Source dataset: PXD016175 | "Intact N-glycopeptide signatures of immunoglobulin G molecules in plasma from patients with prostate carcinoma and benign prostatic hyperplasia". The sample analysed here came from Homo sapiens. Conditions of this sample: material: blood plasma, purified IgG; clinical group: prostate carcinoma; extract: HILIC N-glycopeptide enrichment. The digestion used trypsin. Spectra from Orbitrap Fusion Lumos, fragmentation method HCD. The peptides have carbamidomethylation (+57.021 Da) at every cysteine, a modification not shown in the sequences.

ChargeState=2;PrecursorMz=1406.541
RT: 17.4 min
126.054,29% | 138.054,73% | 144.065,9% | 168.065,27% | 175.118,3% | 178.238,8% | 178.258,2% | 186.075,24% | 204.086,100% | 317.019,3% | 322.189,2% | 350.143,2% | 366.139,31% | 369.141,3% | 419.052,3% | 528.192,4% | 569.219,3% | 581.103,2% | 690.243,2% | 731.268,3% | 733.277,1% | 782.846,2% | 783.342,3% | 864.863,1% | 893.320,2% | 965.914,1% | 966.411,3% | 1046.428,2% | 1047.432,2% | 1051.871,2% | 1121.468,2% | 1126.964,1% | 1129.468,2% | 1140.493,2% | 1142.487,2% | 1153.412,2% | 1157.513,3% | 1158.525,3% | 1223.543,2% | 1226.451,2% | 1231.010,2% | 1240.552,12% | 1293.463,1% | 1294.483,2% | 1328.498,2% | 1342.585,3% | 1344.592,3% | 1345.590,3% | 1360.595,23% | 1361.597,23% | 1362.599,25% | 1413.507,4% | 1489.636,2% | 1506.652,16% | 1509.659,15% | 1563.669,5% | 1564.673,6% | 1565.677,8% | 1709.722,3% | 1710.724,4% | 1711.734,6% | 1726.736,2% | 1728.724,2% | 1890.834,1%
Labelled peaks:
- 138.054: ox HexNAc fragment
- 144.065: ox HexNAc fragment
- 168.065: ox HexNAc-2H2O
- 175.118: y1
- 186.075: ox HexNAc-H2O
- 204.086: ox HexNAc
- 322.189: y2
- 366.139: ox HexHexNAc
- 528.192: ox Hex2HexNAc
- 1142.487: Y1
- 1345.590: Y2
Match: GEENSTFR with an N-glycan of about 1873 Da, composition not settled
Certainty: 0.90
Precursor neutral mass: 2811.067 Da